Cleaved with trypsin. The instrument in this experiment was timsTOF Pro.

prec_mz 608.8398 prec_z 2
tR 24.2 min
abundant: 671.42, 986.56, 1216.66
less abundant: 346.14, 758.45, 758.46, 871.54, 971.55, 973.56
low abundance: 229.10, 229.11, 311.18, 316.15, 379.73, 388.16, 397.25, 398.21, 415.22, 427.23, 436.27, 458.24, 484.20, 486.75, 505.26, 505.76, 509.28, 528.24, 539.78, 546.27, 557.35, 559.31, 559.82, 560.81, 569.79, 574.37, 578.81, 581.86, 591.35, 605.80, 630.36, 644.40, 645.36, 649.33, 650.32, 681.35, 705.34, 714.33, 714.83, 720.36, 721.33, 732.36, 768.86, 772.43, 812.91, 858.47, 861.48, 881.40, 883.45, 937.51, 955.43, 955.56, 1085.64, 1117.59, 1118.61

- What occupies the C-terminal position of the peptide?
  K (lysine).

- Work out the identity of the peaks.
    574.37 y5
  671.42 y6
  758.45 y7
  379.73 y7(2+)
  871.54 y8
  436.27 y8(2+)
  986.56 y9
  1117.59 y10
  559.31 y10(2+)
  346.14 b3
  546.27 b5
  557.35 y5-NH3
  528.24 b5-H2O
  316.15 internal DLS
  559.82 y10(2+) M+1

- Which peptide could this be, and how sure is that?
  VMDLSPTGIRK - confident, 99%

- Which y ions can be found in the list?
  y5, y6, y7, y8, y9 and y10.